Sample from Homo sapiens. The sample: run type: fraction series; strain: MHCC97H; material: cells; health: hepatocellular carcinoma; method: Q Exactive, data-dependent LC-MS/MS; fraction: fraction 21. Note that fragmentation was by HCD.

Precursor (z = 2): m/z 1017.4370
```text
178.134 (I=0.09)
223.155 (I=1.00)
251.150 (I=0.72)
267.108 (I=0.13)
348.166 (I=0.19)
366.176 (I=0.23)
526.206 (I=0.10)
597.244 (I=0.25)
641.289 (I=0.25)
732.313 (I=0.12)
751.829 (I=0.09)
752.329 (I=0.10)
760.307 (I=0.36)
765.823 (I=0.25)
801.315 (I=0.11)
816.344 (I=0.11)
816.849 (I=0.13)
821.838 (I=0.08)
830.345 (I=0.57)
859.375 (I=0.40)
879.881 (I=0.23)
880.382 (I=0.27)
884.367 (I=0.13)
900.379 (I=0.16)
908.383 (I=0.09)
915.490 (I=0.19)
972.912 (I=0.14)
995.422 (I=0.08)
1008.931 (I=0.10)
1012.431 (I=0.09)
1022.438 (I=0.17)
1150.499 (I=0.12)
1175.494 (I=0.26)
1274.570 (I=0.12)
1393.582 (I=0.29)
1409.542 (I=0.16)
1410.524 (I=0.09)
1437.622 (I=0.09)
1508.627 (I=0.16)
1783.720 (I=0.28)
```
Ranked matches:
- HIDC[Carbamidomethyl]AYVYQNEHEVGEA - 0.99
Mods: carbamidomethylation on C4
Theoretical neutral mass: 2032.8585 Da
Backbone bonds with an ion: 14 of 16
Organism: Homo sapiens
Stretches of unproven order: H1-I2, N10-E11
Matched peaks: 223.16 -> a_2, 251.15 -> b_2, 830.35 -> b_13++, 859.38 -> b_7, 760.31 -> b_6, 1393.58 -> b_11, 1783.72 -> y_15, 880.38 -> b_14++ 13C, 1175.49 -> y_10, 597.24 -> b_5, 765.82 -> b_12++, 641.29 -> y_6, 366.18 -> b_3, 879.88 -> b_14++, 348.17 -> b_3-H2O, 1022.44 -> b_8, 972.91 -> b_16++, 267.11 -> internal EH, 884.37 -> y_8, 1274.57 -> y_11, 1150.50 -> b_9, 732.31 -> a_6, 526.21 -> b_4, 1437.62 -> y_12, 908.38 -> b_15++, 1012.43 -> y_9, 821.84 -> b_13-NH3++